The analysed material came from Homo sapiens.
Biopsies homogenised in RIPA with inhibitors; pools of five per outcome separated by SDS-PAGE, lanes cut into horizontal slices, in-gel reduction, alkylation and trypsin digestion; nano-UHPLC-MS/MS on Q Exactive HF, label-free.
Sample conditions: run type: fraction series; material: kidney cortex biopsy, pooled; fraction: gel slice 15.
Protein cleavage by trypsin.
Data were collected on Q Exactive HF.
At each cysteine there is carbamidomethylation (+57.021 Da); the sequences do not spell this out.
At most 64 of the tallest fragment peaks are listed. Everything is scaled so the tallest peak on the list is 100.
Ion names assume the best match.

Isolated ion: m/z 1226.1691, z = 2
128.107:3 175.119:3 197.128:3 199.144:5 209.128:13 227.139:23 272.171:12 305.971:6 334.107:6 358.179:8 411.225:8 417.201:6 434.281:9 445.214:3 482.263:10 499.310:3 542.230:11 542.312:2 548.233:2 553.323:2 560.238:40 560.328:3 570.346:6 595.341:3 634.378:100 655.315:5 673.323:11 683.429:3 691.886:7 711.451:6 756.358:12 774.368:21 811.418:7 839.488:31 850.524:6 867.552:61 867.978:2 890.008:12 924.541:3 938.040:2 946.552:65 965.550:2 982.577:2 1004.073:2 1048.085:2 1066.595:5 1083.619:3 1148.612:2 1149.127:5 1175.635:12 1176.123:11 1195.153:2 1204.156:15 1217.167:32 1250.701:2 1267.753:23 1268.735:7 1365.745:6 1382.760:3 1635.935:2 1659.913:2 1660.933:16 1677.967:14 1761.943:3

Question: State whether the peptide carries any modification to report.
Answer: Yes, it is modified: acetylation on the N-terminus.

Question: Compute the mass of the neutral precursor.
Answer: It comes to 2450.324 Da, via (m/z − 1.00728) × 2.

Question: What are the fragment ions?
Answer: 128.11 (a1), 175.12 (y1), 197.13 (int(PV)), 199.14 (a2), 209.13 (b2-H2O), 227.14 (b2), 272.17 (y2), 334.11 (int(MSD)), 358.18 (b3), 411.23 (int(PVVD)), 417.20 (int(SDLT)), 445.21 (b4), 482.26 (int(PVVDA)), 499.31 (y4), 542.23 (b5-H2O), 553.32 (y5-NH3), 560.24 (b5), 570.35 (y5), 595.34 (int(PVVDAI)), 634.38 (y12²⁺), 655.32 (b6-H2O), 673.32 (b6), 683.43 (y6), 691.89 (y13²⁺), 756.36 (b7-H2O), 774.37 (b7), 839.49 (y16²⁺), 850.52 (y8-NH3), 867.55 (y8), 890.01 (y17²⁺), 938.04 (y18-NH3²⁺), 946.55 (y18²⁺), 965.55 (y9-NH3), 982.58 (y9), 1004.07 (y19²⁺), 1066.60 (y10-NH3), 1083.62 (y10), 1148.61 (y22²⁺), 1217.17 (p-H2O²⁺), 1267.75 (y12), 1365.75 (y13-NH3), 1382.76 (y13), 1660.93 (y16-NH3), 1677.97 (y16)

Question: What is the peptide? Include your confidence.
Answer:
  (+42.01)-LAMSDLTPVVDAITDALLAARPR (prob. 85%)
  something else (prob. 15%)

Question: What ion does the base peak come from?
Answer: Assignment for m/z 634.378: y12²⁺, i.e. the last 12 residues (AITDALLAARPR), charge 2+.

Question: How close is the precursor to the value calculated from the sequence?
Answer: The calculated m/z comes out at 1226.1674, for an error of +1.4 ppm.

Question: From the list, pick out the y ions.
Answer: y1, y2, y4, y5, y6, y8, y9, y10, y12, y13, y16, y17, y18, y19 and y22.